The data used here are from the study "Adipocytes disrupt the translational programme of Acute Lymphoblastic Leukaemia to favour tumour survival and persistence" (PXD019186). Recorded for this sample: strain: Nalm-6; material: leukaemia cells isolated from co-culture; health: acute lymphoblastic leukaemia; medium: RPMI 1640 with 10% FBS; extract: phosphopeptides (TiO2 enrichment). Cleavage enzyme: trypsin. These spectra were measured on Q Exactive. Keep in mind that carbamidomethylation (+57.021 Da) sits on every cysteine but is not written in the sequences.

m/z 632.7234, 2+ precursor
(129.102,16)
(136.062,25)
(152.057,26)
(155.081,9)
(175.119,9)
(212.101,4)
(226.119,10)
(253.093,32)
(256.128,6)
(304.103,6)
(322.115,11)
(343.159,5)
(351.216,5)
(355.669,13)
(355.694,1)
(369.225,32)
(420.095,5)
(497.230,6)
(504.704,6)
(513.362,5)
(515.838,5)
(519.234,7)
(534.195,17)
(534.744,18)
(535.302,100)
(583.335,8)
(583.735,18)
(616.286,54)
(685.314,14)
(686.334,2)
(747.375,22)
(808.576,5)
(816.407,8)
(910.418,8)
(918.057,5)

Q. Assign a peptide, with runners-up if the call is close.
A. {"HDS[Phospho]PDPS[Phospho]PPR": "secure, 99%"}

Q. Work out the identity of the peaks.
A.
* 175.12 = y1
* 369.23 = y3
* 253.09 = b2
* 420.10 = b3
* 351.22 = y3-H2O
* 535.30 = y5-H3PO4
* 747.38 = y7-H3PO4
* 322.12 = b3-H3PO4
* 534.20 = b5-H3PO4
* 583.74 = prec-H3PO4^2

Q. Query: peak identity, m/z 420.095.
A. The signal at m/z 420.095 corresponds to b3, namely the first 3 residues (HDS), charge 1+.

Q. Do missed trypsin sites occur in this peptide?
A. Zero missed sites.

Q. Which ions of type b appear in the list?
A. b2 and b3.